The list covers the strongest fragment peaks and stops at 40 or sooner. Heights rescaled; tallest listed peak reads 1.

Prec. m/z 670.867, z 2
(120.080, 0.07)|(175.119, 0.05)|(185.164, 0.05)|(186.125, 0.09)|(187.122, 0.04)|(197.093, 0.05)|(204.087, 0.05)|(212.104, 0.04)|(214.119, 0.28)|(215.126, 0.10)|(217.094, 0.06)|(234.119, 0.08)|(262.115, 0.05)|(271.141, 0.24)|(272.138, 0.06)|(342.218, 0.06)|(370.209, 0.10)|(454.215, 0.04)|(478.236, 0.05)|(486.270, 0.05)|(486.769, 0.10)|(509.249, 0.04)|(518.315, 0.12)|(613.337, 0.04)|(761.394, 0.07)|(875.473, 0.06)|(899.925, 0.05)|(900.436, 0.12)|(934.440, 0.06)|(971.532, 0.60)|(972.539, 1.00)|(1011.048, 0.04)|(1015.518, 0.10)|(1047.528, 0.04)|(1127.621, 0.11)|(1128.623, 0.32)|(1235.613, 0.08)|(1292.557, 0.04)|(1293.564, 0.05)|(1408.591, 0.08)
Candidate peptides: {"NVGVPLQDLMVR": "90%"}
Formula: C58H101N17O17S
Calculated monoisotopic mass: 1339.7282 Da
Intensity explained: 38%
Bonds covered: 6 of 11
Observed mass: 1339.719 Da
What each peak is: 175.119 (y1), 186.125 (a2), 197.093 (b2-NH3), 214.119 (b2), 271.141 (b3), 370.209 (b4), 486.270 (y8++), 518.315 (y4), 761.394 (y6), 971.532 (y8), 1127.621 (y10)

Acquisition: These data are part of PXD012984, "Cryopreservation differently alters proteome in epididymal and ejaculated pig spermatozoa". The sample was obtained from Sus scrofa domesticus. Protein digestion was performed with trypsin. For these measurements the instrument was TripleTOF 5600.